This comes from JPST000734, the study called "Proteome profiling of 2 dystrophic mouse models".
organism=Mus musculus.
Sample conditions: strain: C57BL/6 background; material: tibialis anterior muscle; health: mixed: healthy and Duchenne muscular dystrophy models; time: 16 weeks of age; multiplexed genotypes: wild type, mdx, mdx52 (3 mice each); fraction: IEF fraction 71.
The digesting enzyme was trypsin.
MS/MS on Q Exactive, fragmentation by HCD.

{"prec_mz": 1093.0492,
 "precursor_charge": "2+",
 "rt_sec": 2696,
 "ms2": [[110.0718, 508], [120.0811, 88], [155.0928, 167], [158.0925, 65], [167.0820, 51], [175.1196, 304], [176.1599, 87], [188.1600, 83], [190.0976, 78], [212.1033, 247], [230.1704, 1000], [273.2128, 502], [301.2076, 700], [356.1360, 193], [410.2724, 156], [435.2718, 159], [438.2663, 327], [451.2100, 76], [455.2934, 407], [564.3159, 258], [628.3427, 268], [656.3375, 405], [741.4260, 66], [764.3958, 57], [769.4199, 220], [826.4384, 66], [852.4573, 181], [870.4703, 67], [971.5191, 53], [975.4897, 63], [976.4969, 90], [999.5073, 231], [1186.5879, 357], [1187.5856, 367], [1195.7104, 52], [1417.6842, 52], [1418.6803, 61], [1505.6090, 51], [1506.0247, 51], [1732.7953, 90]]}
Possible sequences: {"[+229.1629]-AHW[+31.9898]LTEPNPNAEELFR": "90%"}
Mass error: +1.6 ppm
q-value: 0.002
Source protein: Ryanodine receptor 1 (Ryr1, E9PZQ0)
Protein positions: 3422-3437
Observed mass: 2184.084 Da
Fragment ions: [(110.0718, "H immonium"), (120.0811, "F immonium"), (158.0925, "y1-NH3"), (175.1196, "y1"), (212.1033, "PN internal"), (230.1704, "tag ion"), (273.2128, "a1"), (301.2076, "b1"), (356.1360, "HW[+31.9898] internal"), (410.2724, "a2"), (435.2718, "y3"), (438.2663, "b2"), (564.3159, "y4"), (628.3427, "a3"), (656.3375, "b3"), (741.4260, "a4"), (764.3958, "y6"), (769.4199, "b4"), (852.4573, "b5-H2O"), (870.4703, "b5"), (971.5191, "a6"), (975.4897, "y8"), (999.5073, "b6"), (1186.5879, "y10"), (1187.5856, "y10 M+1")]